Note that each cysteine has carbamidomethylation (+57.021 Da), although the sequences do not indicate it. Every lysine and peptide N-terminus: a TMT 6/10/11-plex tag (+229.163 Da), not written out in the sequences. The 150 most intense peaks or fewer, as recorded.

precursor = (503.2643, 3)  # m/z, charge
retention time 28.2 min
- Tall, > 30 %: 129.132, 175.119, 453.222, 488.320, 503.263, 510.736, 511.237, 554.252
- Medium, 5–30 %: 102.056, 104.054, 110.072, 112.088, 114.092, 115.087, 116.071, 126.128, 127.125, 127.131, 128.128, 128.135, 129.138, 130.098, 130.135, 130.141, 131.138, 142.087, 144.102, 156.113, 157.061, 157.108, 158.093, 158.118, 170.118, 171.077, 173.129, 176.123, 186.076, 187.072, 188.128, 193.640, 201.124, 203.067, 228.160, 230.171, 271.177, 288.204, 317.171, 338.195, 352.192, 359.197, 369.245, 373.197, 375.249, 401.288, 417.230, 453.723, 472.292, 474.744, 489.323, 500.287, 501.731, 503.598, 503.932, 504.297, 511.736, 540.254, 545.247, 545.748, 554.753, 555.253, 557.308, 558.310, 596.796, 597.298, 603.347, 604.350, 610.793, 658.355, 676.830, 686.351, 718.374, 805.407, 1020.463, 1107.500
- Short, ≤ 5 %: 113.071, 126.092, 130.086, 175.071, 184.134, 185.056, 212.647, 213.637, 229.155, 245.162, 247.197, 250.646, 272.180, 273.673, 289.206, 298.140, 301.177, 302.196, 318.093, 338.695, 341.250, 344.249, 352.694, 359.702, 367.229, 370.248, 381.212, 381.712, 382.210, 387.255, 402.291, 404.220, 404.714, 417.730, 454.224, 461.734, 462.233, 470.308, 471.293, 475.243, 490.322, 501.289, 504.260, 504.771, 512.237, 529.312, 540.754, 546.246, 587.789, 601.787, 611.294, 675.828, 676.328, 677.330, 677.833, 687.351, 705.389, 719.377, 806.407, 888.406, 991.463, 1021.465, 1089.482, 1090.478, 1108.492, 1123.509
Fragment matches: imm(E) at 102.056; imm(M) at 104.054; imm(R-NH3) at 112.088; reporter ion at 126.128; reporter ion at 127.125; reporter ion at 127.131; reporter ion at 128.128; reporter ion at 128.135; reporter ion at 129.132; reporter ion at 129.138; reporter ion at 130.135; reporter ion at 130.141; reporter ion at 131.138; y1-H2O at 157.108; y1-NH3 at 158.093; int(SI-CO) at 173.129; int(SD-CO) at 175.071; y1 at 175.119; y1 iso1 at 176.123; int(SD-H2O) at 185.056; int(GE) at 187.072; b1²⁺ at 193.640; int(SI) at 201.124; int(SD) at 203.067; intact tag at 230.171; b2-NH3²⁺ at 250.646; y2-NH3 at 271.177; y2-NH3 iso1 at 272.180; y2 at 288.204; y2 iso1 at 289.206; int(SDD) at 318.093; b4²⁺ at 352.192; b4²⁺ iso1 at 352.694; y3 at 401.288; y3 iso1 at 402.291; b6²⁺ at 453.222; b6²⁺ iso1 at 453.723; b6²⁺ iso2 at 454.224; y4-H2O at 470.308; y4-NH3 at 471.293; y4 at 488.320; y4 iso1 at 489.323; y4 iso2 at 490.322; b2-NH3 at 500.287; b2-NH3 iso1 at 501.289; p³⁺ at 503.263; p³⁺ iso1 at 503.598; p³⁺ iso2 at 503.932; b7²⁺ at 510.736; b7²⁺ iso1 at 511.237; b7²⁺ iso2 at 511.736; b7²⁺ iso3 at 512.237; b8-H2O²⁺ at 545.247; b8-H2O²⁺ iso1 at 545.748; b8-H2O²⁺ iso2 at 546.246; b8²⁺ at 554.252; b8²⁺ iso1 at 554.753; b8²⁺ iso2 at 555.253; b3-NH3 at 557.308; b3-NH3 iso1 at 558.310; b9-H2O²⁺ at 601.787; y5 at 603.347; y5 iso1 at 604.350; b9²⁺ at 610.793; b9²⁺ iso1 at 611.294; b4-NH3 at 686.351; b4-NH3 iso1 at 687.351; y6 at 718.374; y6 iso1 at 719.377; y7 at 805.407; y7 iso1 at 806.407; b6-NH3 at 888.406; y9 at 991.463; b7 at 1020.463; b7 iso1 at 1021.465; b8-H2O at 1089.482; b8-H2O iso1 at 1090.478; b8 at 1107.500
First choice: RMGESDDSILR (confidence 99%)
Molecular formula: C58[13C]4H107N18[15N]O22S | Calculated mass: 1506.7663 Da | Mass error: +3.1 ppm | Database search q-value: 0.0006 | Precursor neutral mass: 1506.771 Da | Residues whose order the peaks leave open: G3-E4

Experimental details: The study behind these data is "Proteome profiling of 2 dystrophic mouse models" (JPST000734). The sample under study is from Mus musculus. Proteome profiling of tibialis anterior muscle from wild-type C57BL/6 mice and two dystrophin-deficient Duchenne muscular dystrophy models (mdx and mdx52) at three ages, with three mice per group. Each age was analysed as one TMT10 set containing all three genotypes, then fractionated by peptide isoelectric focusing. Sample conditions: strain: C57BL/6 background; material: tibialis anterior muscle; health: mixed: healthy and Duchenne muscular dystrophy models; time: 16 weeks of age; multiplexed genotypes: wild type, mdx, mdx52 (3 mice each); fraction: IEF fraction 46. Proteins were cut into peptides with trypsin. Mass spectrometer Q Exactive, fragmentation HCD.